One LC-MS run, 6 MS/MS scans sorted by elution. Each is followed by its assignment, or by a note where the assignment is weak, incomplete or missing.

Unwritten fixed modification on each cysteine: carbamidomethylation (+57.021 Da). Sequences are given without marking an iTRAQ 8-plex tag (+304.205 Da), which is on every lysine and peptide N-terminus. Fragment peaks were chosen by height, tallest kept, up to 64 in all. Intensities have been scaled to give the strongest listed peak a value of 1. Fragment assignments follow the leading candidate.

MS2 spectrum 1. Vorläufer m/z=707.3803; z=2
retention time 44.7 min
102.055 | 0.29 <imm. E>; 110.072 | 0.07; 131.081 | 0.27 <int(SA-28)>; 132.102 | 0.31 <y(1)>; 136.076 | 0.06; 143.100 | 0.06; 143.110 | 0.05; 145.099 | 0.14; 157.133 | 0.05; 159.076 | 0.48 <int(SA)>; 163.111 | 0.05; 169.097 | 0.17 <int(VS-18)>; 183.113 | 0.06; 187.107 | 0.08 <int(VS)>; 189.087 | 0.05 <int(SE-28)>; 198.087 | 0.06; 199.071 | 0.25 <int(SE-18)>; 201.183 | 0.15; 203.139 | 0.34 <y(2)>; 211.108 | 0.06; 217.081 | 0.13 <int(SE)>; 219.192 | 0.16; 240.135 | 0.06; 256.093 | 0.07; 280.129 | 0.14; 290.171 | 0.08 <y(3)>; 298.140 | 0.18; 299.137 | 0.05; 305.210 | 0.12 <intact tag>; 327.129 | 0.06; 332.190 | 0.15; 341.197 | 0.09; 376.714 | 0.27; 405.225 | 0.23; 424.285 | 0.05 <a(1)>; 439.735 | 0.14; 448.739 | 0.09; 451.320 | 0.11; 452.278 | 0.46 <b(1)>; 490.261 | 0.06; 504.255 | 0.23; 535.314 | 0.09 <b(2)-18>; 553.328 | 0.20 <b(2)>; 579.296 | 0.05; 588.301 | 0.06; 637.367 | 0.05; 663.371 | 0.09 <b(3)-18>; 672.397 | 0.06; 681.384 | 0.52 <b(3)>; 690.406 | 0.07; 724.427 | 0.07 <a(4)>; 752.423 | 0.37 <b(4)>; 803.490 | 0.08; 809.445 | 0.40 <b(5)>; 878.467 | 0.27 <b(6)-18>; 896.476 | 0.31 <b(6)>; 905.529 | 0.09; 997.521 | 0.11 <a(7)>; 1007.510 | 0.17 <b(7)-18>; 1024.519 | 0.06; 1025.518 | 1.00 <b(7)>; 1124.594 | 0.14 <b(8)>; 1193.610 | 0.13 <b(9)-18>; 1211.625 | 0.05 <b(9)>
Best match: FTQAGSEVSAL
Estimated confidence: 99%
Formula: C55[13C]7H100N15[15N]O21; Precursor mass error: +0.4 ppm; Peptide ends: one end was not made by the enzyme; Order not fixed by the main ion series: none

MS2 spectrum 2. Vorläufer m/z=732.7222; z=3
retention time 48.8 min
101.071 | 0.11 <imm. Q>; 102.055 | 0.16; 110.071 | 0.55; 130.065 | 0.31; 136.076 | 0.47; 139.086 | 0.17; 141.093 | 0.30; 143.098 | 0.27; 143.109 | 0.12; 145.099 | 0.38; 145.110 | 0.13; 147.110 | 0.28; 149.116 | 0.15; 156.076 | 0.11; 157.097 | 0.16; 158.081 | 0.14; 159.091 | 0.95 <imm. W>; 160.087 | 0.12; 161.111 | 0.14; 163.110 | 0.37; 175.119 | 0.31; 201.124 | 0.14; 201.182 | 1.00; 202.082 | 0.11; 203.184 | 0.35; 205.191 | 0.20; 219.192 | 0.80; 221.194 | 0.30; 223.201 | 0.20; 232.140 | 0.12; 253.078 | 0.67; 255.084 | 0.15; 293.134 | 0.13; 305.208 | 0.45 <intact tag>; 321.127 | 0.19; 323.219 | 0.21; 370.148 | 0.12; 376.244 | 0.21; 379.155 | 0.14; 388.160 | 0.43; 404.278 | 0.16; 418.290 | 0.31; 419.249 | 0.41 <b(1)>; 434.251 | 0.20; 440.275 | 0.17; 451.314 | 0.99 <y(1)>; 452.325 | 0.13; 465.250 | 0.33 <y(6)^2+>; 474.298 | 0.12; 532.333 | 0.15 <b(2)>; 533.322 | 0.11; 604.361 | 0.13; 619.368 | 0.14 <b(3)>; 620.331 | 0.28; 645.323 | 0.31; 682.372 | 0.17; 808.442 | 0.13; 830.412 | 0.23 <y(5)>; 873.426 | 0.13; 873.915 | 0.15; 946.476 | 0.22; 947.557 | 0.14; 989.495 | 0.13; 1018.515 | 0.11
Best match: NISFTVWDVGGQDK with a sodium ion in place of a proton (+21.982 Da) (unlocalised)
Estimated confidence: 30%
Other contenders: anything else (confidence 70%)

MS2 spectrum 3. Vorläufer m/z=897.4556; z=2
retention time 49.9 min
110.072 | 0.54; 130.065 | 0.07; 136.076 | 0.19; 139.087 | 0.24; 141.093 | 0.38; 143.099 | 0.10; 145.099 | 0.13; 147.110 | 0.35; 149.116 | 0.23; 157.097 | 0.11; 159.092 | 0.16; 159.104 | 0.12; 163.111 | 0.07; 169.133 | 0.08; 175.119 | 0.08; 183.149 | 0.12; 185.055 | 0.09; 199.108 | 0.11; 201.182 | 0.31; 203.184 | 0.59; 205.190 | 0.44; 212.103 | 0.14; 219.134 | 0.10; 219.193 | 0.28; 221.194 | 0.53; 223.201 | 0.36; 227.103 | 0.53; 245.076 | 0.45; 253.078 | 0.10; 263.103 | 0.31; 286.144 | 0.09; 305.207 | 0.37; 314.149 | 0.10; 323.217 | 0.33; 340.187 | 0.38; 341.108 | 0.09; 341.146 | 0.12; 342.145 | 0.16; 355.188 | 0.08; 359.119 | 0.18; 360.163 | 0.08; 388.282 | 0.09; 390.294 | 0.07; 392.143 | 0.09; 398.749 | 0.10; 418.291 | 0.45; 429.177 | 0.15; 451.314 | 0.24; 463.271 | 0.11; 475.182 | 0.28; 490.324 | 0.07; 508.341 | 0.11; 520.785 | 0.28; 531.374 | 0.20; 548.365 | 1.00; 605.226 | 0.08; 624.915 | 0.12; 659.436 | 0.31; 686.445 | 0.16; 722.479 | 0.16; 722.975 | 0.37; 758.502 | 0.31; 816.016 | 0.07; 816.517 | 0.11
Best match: unassigned

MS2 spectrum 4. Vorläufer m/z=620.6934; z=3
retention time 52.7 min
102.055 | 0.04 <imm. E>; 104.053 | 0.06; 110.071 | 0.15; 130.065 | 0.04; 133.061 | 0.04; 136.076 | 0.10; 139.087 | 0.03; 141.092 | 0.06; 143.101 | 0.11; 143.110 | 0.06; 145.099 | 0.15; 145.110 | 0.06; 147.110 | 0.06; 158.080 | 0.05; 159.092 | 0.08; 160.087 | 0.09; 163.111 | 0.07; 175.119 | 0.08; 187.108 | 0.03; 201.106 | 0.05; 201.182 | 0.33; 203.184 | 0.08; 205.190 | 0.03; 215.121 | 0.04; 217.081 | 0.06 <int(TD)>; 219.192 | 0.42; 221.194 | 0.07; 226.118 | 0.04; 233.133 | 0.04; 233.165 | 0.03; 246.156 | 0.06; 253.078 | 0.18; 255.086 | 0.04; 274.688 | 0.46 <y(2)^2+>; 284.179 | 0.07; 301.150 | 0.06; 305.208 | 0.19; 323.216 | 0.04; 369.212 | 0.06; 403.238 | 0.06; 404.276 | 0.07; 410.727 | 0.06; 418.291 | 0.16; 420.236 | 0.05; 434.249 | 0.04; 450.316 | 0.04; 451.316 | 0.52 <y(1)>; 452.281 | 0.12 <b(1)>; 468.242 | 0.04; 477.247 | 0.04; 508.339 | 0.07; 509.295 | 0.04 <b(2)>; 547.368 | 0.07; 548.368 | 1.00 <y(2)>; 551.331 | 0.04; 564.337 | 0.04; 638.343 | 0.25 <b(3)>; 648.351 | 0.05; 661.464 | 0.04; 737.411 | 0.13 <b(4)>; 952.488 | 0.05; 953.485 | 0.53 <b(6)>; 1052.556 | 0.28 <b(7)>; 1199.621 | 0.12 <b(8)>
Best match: FGEVTDVFIPK
Estimated confidence: 99%
Formula: C74[13C]14H138N18[15N]2O23; Precursor mass error: -3.8 ppm; Order not fixed by the main ion series: T5-D6

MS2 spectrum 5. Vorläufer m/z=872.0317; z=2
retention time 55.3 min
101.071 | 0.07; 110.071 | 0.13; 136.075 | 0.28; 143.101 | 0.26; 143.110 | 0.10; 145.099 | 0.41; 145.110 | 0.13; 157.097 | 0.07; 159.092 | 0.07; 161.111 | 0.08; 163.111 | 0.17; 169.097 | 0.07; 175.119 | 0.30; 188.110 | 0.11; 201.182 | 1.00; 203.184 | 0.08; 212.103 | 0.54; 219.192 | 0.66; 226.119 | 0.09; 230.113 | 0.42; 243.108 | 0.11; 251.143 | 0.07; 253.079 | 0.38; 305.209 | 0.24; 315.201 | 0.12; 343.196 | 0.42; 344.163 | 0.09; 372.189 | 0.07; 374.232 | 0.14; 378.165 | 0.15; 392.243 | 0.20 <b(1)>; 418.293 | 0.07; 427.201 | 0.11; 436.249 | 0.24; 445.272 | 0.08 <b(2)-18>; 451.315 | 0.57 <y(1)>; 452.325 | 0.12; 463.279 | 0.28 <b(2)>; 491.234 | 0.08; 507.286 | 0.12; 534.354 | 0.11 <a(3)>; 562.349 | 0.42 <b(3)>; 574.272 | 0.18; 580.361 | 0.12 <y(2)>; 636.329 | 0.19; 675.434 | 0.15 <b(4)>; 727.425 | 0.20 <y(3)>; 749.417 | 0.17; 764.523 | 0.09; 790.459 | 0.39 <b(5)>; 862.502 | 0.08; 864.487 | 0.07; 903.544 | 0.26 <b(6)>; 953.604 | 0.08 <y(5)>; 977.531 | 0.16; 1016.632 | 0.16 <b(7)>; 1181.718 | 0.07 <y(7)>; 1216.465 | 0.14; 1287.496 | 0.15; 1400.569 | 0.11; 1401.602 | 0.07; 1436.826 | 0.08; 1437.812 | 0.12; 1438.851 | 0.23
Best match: SAVIDLIFEK
Estimated confidence: 99%
Formula: C67[13C]14H135N17[15N]2O22; Precursor mass error: +2.8 ppm; Peptide ends: one end was not made by the enzyme; Order not fixed by the main ion series: none

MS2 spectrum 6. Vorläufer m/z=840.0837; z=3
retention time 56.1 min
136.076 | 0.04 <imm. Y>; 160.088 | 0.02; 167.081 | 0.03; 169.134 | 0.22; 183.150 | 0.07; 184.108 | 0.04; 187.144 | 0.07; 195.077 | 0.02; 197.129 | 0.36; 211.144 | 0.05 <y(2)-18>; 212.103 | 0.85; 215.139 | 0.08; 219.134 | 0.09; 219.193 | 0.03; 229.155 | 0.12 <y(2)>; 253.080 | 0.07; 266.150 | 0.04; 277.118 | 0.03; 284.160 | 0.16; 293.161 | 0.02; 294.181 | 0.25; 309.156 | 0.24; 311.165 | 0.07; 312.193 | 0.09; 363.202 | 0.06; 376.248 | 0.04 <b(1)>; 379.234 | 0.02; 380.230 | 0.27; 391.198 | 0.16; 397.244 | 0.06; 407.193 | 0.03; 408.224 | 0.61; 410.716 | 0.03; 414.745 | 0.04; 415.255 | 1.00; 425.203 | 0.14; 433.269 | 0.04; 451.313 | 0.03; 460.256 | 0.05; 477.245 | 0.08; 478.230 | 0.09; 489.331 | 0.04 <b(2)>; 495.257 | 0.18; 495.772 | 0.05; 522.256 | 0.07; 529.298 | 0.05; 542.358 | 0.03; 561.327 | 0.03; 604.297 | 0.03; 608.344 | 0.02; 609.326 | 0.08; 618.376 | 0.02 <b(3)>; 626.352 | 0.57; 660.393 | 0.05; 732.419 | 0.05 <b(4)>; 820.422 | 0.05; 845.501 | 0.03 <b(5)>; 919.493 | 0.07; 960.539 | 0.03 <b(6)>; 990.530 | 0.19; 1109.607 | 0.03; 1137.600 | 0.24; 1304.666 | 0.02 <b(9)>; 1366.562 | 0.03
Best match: AIENIDQSEFEGFEYVNPL
Estimated confidence: 80%
Other contenders: anything else (confidence 20%)

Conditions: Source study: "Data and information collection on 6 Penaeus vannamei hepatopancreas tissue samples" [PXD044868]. The sample originates from Penaeus vannamei. Experimental condition: material: hepatopancreas; treatment: white spot syndrome virus infection; time: 12 h post infection. Proteins were cut into peptides with trypsin. What were the spectra measured on? Q Exactive HF.